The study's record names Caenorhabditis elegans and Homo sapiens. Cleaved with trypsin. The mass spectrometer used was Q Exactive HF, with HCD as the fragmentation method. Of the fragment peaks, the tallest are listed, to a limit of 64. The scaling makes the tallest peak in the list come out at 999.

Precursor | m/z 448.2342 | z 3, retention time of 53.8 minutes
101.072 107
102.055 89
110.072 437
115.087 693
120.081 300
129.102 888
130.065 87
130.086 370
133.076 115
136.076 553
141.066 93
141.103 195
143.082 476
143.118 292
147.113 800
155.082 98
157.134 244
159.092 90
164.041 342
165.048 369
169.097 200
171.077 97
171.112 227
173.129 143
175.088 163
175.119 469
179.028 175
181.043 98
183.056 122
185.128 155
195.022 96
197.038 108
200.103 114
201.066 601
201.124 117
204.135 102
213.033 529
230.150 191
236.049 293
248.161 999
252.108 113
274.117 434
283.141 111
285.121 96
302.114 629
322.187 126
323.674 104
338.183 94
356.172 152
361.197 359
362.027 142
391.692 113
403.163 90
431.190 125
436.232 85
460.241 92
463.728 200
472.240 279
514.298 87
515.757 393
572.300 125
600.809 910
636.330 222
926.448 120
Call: AAGLSPAEREWR (99%)
Mods: none; Theoretical neutral mass: 1341.6789 Da; Mass error: +1.4 ppm; Protein: NADH dehydrogenase [ubiquinone] 1 beta subcomplex subunit 6 (ndub-6, Q23597); Position in protein: 54-65; Stretches of unproven order: P6-E8, R9-E10
Identified fragments: [(175.119, "y1"), (361.197, "y2"), (323.674, "y4++"), (472.240, "y7++"), (515.757, "y8++"), (572.300, "y9++"), (600.809, "y10++"), (636.330, "y11++"), (143.082, "b2"), (200.103, "b3"), (926.448, "y7-NH3"), (463.728, "y7-NH3++"), (115.087, "a2"), (102.055, "immonium E"), (159.092, "immonium W")]